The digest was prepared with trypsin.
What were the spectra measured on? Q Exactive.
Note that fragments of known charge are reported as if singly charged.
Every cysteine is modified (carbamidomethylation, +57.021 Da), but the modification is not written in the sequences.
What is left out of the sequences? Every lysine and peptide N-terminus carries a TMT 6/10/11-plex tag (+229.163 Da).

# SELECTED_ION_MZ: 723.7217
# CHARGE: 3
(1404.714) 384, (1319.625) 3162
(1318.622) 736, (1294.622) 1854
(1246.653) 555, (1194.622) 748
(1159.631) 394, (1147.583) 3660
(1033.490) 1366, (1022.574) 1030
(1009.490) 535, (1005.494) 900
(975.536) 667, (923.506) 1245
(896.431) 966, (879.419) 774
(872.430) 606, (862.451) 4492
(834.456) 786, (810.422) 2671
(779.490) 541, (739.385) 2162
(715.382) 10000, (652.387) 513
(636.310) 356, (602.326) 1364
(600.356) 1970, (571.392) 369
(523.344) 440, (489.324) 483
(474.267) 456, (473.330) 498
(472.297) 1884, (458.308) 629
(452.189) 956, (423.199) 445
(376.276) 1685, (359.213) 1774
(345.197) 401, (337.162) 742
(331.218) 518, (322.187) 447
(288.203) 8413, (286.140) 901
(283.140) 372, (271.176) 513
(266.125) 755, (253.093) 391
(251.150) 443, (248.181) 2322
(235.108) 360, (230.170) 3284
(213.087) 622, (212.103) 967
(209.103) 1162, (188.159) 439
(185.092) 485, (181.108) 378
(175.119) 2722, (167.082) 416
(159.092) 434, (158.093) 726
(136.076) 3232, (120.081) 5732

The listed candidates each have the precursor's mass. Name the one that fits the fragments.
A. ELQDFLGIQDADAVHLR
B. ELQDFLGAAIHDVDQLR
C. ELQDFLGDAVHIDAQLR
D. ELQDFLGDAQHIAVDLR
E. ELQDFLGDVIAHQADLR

E - ELQDFLGDVIAHQADLR. In terms of matched b and y ions, the counts are 9 for A, 9 for B, 12 for C, 11 for D and 17 for E.

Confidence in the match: 0.99
Annotation: {"175.119": "y1", "288.203": "y2", "474.267": "y4", "602.326": "y5", "739.385": "y6", "810.422": "y7", "923.506": "y8", "1022.574": "y9", "1194.622": "y11", "359.213": "b1", "472.297": "b2", "600.356": "b3", "715.382": "b4", "862.451": "b5", "975.536": "b6", "1147.583": "b8", "1246.653": "b9", "158.093": "y1-NH3", "271.176": "y2-NH3", "331.218": "a1", "834.456": "a5", "181.108": "internal-AH-CO", "209.103": "internal-AH", "266.125": "internal-HQ", "286.140": "internal-LGD", "322.187": "internal-IAH", "337.162": "internal-AHQ", "452.189": "internal-HQAD", "120.081": "F immonium", "230.170": "whole tag"}